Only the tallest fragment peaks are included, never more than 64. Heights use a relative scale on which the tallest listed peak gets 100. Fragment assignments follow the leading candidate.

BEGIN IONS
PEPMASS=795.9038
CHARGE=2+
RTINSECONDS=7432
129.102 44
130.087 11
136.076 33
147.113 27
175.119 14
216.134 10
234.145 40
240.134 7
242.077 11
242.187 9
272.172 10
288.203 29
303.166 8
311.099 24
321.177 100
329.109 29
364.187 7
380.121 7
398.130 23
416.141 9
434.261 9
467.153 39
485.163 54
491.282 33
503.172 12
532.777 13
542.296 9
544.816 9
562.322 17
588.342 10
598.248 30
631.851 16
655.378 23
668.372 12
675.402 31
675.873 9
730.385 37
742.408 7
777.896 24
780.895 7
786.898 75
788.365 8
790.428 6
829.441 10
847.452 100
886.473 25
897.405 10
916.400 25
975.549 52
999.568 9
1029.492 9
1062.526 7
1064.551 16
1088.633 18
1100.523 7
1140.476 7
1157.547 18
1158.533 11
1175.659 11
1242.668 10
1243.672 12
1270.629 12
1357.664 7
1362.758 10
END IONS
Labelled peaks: 147.11: y1 +K | 234.15: y2 +S | 321.18: y3 +S | 434.26: y4 +I | 491.28: y5 +G | 562.32: y6 +A | 675.40: y7 +L | 790.43: y8 +D | 847.45: y9 +G | 975.55: y10 +K | 1088.63: y11 +L | 544.82: y11 2+ | 1175.66: y12 +S | 631.85: y13 2+ +S | 242.08: b3 +GN(-17.03)S | 329.11: b4 +S | 416.14: b5 +S | 503.17: b6 +S | 916.40: b10 | 1029.49: b11 +L | 1100.52: b12 +A | 1157.55: b13 +G | 1270.63: b14 +I | 1357.66: b15 +S | 129.10: y1-H2O | 130.09: y1-NH3 | 216.13: y2-H2O | 303.17: y3-H2O | 829.44: y9-H2O | 311.10: b4-H2O | 398.13: b5-H2O | 485.16: b6-H2O | 598.25: b7-H2O | 786.90: precursor-H2O 2+ | 242.19: internal-LK
Ranking:
1. GN(-17.03)SSSSLKGDLAGISSK - 70%
Measured neutral mass: 1589.793 Da

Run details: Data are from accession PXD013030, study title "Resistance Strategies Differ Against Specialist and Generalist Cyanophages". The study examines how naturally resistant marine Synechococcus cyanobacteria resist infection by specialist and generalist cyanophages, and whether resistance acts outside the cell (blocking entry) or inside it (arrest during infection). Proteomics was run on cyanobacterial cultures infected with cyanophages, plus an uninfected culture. The sample: organism: Synechococcus; treatment: cyanophage infection. The enzyme used for digestion was trypsin. Instrument: Q Exactive (fragmentation by HCD).